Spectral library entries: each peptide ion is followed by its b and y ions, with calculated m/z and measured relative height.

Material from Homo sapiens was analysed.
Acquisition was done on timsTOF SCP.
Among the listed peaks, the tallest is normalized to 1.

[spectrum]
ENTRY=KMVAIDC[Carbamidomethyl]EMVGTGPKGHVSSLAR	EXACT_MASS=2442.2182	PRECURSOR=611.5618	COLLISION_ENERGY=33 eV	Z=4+
"M/Z","RelativeIntensity","Ion"
"359.211","0.07","b3"
"359.240","0.18","y3"
"385.219","0.36","y7++"
"430.248","0.04","b4"
"446.272","0.31","y4"
"526.304","0.21","y10++"
"533.304","1.00","y5"
"543.332","0.48","b5"
"554.815","0.35","y11++"
"605.339","0.09","y12++"
"632.373","0.22","y6"
"633.849","0.25","y13++"
"658.359","0.27","b6"
"683.383","0.63","y14++"
"748.904","0.26","y15++"
"769.432","0.25","y7"
"818.390","0.07","b7"
"826.453","0.16","y8"
"893.440","0.17","y17++"
"906.434","0.26","b17++"
"947.432","0.20","b8"
"1051.601","0.09","y10"
"1078.473","0.12","b9"

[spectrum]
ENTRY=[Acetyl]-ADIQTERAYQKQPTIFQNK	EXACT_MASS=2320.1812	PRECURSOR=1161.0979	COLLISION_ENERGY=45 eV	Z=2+
"M/Z","RelativeIntensity","Ion"
"342.166","0.22","b3"
"389.214","0.48","y3"
"536.283","1.00","y4"
"571.272","0.21","b5"
"649.367","0.22","y5"
"847.467","0.21","y7"

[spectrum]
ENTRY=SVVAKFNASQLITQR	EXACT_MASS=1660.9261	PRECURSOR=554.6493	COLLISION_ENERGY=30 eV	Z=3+
"M/Z","RelativeIntensity","Ion"
"286.176","0.19","b3"
"303.178","0.38","y2"
"357.213","0.23","b4"
"404.225","0.64","y3"
"423.246","0.27","y7++"
"458.764","0.26","y8++"
"516.777","0.31","b10++"
"517.309","1.00","y4"
"573.319","0.46","b11++"
"589.320","0.09","y10++"
"630.393","0.50","y5"
"632.377","0.25","b6"
"653.367","0.33","y11++"
"680.385","0.27","b13++"
"688.886","0.34","y12++"
"738.420","0.21","y13++"
"744.414","0.27","b14++"
"746.420","0.24","b7"
"758.452","0.76","y6"
"787.954","0.27","y14++"
"817.457","0.04","b8"
"845.484","0.21","y7"
"904.489","0.22","b9"
"916.521","0.22","y8"
"1030.564","0.04","y9"
"1032.547","0.15","b10"
"1177.632","0.15","y10"

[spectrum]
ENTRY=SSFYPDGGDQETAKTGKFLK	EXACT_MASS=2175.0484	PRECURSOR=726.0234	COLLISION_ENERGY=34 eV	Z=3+
"M/Z","RelativeIntensity","Ion"
"260.197","0.43","y2"
"322.140","0.71","b3"
"407.265","0.14","y3"
"411.266","0.59","y7++"
"485.203","0.59","b4"
"497.308","0.60","y9++"
"535.360","0.31","y4"
"582.256","0.41","b5"
"592.382","0.29","y5"
"683.372","0.51","y12++"
"693.429","0.35","y6"
"711.883","0.53","y13++"
"740.394","0.54","y14++"
"797.907","0.86","y15++"
"821.524","0.14","y7"
"846.434","1.00","y16++"
"892.561","0.34","y8"
"927.965","0.41","y17++"
"993.609","0.30","y9"
"1001.499","0.43","y18++"

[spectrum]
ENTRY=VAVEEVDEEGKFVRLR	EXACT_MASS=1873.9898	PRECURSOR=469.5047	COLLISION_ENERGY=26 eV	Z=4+
"M/Z","RelativeIntensity","Ion"
"288.203","0.83","y2"
"345.724","1.00","y5++"
"438.282","0.65","y7++"
"502.804","0.83","y8++"
"567.325","0.34","y9++"
"624.838","0.57","y10++"
"674.373","0.50","y11++"
"738.894","0.65","y12++"
"803.415","0.40","y13++"
"875.557","0.19","y7"